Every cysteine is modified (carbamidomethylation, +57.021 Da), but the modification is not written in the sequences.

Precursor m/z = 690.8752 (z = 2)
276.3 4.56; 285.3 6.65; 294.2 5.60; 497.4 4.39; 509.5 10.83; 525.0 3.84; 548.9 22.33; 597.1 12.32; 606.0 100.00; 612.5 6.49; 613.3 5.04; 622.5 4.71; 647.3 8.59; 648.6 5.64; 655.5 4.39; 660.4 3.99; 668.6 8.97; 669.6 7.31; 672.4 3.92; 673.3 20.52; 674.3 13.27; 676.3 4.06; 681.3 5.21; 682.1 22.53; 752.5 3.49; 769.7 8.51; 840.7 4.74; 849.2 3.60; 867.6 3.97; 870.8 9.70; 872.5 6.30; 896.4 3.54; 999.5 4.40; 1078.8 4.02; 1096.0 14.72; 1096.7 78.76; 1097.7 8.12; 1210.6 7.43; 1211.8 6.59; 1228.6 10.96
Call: GINPETFLNEIK(+6.02)
Assignment confidence: very high
Chemical formula: C56[13C]6H99N15O20
Calculated monoisotopic mass: 1379.7392 Da
Precursor error: -2.4 ppm
Matched intensity: 66%
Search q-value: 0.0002
Protein's organism: Mus musculus
Precursor neutral mass: 1379.736 Da
Residues the ladder does not order: G1-I2, N9-I11
Assigned peaks: 509.5 y4; 622.5 y5; 769.7 y6; 870.8 y7; 999.5 y8; 1096.7 y9; 548.9 y9(2+); 606.0 y10(2+); 285.3 b3; 612.5 b6; 872.5 b8; 1228.6 b11; 752.5 y6-17; 1078.8 y9-18; 597.1 y10-18(2+); 682.1 precursor-18(2+)

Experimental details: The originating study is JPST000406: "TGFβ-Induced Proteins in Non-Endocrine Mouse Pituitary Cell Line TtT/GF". Taxonomy: Mus musculus. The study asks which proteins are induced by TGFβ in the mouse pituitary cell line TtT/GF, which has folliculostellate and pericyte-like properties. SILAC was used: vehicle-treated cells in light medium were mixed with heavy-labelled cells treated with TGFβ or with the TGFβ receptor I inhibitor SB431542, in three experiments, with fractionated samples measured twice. Sample details: strain: TtT/GF; material: cultured cells; silac mix: vehicle (light) and TGFβ (heavy); fraction: fraction 4. For digestion, trypsin was used. Instrument of acquisition: LTQ Orbitrap. Expect fragment mass errors of up to 0.5 m/z.